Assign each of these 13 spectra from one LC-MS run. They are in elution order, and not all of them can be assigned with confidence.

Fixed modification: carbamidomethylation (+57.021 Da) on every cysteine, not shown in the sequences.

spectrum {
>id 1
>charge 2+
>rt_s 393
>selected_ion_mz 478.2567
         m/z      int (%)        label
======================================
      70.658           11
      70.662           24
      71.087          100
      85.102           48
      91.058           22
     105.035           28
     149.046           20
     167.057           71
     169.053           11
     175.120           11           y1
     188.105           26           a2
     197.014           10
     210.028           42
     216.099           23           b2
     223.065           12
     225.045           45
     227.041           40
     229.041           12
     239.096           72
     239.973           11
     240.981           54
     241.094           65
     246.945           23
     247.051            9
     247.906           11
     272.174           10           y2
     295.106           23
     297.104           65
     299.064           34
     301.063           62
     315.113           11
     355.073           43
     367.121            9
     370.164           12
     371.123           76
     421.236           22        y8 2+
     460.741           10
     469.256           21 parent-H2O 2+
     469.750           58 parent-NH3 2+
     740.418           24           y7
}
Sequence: NTGSAPRPR (confidence 98%)
Bond coverage: 4 of 8
Measured neutral mass: 954.499 Da
Order not shown by the fragments: G3-R7

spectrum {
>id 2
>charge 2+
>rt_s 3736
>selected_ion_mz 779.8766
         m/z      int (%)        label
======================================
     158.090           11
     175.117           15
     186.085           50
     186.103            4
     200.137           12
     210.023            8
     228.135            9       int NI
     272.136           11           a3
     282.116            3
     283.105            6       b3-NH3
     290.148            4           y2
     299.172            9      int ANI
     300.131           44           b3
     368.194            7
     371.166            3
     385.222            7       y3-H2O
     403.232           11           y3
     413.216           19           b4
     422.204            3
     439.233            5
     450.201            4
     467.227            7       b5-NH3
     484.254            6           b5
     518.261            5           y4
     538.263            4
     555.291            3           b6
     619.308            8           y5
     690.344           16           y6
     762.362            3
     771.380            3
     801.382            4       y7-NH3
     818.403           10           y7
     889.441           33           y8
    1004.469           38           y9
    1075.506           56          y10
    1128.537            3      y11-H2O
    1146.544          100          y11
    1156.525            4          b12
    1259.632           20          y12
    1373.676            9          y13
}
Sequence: NANIAADAQATDIDR (confidence 99%)
Bond coverage: 12 of 14
Measured neutral mass: 1557.739 Da
Order not shown by the fragments: N1-A2, D14-R15

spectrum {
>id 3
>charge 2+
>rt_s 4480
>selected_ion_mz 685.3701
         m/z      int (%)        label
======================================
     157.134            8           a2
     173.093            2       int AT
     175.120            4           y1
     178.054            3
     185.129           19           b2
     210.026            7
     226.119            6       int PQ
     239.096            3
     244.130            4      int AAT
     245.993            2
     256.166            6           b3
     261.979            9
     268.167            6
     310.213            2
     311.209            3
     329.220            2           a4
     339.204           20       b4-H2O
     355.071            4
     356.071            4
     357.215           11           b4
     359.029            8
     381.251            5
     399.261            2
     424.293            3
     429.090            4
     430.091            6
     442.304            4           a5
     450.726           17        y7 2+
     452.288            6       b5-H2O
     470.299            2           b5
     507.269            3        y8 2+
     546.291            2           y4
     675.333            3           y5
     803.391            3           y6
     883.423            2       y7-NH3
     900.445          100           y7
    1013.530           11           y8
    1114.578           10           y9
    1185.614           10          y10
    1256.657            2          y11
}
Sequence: LAATLPQEELER (confidence 99%)
Bond coverage: 9 of 11
Measured neutral mass: 1368.726 Da
Order not shown by the fragments: E9-E11

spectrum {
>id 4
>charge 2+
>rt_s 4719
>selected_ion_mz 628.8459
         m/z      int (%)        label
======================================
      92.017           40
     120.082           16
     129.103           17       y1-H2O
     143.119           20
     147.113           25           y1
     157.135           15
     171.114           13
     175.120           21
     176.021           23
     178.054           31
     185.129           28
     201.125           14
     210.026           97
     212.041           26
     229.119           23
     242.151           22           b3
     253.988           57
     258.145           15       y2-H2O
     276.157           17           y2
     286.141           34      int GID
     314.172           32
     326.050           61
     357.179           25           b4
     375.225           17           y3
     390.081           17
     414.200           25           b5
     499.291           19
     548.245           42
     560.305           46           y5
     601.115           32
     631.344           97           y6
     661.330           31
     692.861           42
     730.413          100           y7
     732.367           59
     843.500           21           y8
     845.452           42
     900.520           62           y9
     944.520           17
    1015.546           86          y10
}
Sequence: AGIDGLVAGQVEK (confidence 99%)
Bond coverage: 9 of 12
Measured neutral mass: 1255.677 Da
Order not shown by the fragments: A1-I3, G9-Q10

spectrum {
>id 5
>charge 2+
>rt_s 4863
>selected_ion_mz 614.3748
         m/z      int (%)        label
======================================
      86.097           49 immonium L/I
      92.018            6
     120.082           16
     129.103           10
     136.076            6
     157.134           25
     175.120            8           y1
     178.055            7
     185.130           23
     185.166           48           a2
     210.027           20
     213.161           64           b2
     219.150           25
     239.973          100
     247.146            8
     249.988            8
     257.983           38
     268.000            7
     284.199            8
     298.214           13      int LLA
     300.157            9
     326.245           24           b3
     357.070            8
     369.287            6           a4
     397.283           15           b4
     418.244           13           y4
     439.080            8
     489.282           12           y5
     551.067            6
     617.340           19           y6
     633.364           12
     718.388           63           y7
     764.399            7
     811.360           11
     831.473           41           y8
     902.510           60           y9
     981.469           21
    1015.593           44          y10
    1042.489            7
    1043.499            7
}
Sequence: VLLALTQAGVSR (confidence 99%)
Bond coverage: 8 of 11
Measured neutral mass: 1226.735 Da
Order not shown by the fragments: V1-L2, G9-S11
Likely co-fragmented peptide: ALDYMGLSAGTK (2+), giving 185.130 = b2, 300.157 = b3, 633.364 = y7, 764.399 = y8, 1042.489 = y10

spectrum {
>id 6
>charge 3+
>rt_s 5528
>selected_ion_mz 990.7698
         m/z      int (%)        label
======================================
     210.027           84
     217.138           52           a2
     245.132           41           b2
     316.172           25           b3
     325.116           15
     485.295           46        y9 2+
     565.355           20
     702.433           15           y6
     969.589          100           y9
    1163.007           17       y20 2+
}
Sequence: IMAACVNCEGQDDDCFDPAVNTALKR (confidence 60%); or none of these (confidence 40%)
Measured neutral mass: 2969.288 Da

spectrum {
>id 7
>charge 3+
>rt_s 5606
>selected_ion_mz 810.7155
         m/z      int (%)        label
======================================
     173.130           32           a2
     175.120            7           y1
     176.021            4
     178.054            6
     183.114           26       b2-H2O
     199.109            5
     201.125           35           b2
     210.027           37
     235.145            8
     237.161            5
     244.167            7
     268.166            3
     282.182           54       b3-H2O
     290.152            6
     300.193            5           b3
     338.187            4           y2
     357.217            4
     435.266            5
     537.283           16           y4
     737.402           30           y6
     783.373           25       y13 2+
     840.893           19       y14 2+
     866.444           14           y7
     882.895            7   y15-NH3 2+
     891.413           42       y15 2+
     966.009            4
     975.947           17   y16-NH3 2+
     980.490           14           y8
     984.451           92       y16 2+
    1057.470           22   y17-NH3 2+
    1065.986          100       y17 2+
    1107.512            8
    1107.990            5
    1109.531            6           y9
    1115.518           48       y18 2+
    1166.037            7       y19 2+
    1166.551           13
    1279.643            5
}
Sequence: VTVYWTDRDGQENESLAQYR (confidence 99%)
Bond coverage: 14 of 19
Measured neutral mass: 2429.125 Da
Order not shown by the fragments: R8-Q11, S15-L16, A17-Q18

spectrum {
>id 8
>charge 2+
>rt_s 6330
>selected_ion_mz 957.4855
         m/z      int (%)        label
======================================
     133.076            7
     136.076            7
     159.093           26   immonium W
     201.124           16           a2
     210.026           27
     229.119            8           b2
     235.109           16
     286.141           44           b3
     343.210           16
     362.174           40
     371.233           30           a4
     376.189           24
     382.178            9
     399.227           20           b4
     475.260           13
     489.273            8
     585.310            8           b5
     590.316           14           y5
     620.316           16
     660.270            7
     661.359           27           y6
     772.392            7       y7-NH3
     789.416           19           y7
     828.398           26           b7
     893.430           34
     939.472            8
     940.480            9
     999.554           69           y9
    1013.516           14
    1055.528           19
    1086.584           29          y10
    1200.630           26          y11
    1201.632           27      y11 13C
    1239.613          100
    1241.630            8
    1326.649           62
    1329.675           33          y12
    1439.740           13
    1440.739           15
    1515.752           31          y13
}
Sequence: VEGLWENSPIQANDLTK (confidence 99%)
Bond coverage: 10 of 16
Measured neutral mass: 1912.956 Da
Order not shown by the fragments: V1-E2, P9-I10, N13-K17

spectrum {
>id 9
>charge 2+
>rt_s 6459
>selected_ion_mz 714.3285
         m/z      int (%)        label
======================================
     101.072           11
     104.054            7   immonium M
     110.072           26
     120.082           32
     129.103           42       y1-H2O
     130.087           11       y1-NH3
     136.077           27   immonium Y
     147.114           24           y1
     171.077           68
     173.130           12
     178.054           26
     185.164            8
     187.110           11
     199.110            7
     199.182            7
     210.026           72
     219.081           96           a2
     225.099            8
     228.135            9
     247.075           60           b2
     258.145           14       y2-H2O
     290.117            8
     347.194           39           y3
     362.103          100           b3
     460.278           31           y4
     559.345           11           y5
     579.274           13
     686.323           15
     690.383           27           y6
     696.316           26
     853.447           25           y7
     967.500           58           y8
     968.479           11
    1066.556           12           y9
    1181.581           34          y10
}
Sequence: DMDVNYMVLAEK (confidence 99%)
Bond coverage: 9 of 11
Measured neutral mass: 1426.642 Da
Order not shown by the fragments: D1-M2, A10-E11

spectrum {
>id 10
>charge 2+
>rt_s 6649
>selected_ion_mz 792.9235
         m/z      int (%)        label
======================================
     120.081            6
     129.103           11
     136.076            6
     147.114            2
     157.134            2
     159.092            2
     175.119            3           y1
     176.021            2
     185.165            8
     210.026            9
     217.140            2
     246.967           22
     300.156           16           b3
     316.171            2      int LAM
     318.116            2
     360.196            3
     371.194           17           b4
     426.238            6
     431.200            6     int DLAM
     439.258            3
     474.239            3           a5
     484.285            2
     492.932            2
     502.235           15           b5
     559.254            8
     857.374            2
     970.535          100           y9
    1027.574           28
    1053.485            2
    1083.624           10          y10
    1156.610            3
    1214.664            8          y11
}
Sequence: ADLAMIPIENTIAGR (confidence 90%)
Bond coverage: 5 of 14
Measured neutral mass: 1583.832 Da
Order not shown by the fragments: A1-L3, P7-G14

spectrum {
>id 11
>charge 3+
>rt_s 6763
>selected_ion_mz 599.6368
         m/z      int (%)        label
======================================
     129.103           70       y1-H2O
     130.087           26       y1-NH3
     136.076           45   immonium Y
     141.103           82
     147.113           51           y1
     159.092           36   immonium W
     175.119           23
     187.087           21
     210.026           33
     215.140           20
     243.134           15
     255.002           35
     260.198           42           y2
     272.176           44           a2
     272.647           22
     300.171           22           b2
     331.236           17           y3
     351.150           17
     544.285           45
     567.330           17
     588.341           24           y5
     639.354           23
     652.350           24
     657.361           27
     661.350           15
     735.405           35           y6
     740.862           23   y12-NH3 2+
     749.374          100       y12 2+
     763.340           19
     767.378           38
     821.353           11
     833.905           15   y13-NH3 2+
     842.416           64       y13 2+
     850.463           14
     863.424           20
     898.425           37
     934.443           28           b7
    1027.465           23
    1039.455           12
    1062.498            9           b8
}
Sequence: LWYRDEAQFEQALK (confidence 99%)
Bond coverage: 8 of 13
Measured neutral mass: 1795.889 Da
Order not shown by the fragments: Y3-A7, E10-Q11

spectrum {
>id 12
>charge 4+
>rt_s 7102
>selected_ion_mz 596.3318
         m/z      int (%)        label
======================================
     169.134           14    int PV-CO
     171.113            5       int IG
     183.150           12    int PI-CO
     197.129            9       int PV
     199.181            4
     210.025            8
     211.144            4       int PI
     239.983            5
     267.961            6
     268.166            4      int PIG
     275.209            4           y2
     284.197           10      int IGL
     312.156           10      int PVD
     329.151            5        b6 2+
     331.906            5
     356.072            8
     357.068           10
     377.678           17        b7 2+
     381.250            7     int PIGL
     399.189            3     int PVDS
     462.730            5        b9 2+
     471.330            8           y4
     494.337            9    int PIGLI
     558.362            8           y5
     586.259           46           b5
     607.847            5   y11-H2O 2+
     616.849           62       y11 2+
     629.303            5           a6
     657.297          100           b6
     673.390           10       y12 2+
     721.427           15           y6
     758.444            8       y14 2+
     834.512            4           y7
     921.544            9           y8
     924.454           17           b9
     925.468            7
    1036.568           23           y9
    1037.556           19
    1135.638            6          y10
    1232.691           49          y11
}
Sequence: NRAEDAPIGLIPVDSLYSPVKK (confidence 99%)
Bond coverage: 15 of 21
Measured neutral mass: 2381.298 Da
Order not shown by the fragments: N1-D5, P19-V20

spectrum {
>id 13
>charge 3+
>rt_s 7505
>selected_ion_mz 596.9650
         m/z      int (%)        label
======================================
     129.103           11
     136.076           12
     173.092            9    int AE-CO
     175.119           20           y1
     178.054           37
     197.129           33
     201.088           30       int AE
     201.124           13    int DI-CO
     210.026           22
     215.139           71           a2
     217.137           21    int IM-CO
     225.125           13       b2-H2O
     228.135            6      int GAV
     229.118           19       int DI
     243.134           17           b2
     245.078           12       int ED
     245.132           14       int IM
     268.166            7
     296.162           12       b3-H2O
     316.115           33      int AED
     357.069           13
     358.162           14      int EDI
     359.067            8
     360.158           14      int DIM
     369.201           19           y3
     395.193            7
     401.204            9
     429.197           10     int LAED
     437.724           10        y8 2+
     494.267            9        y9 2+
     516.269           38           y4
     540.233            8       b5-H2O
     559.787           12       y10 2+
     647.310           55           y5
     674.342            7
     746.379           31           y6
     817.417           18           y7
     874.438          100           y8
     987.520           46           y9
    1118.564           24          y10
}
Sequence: ELAEDIMLGAVMFGHR (confidence 99%)
Bond coverage: 10 of 15
Measured neutral mass: 1787.873 Da
Order not shown by the fragments: E1-L2, A3-I6, G14-H15

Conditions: Enzymatic digestion was performed using trypsin. Data were collected on Q Exactive.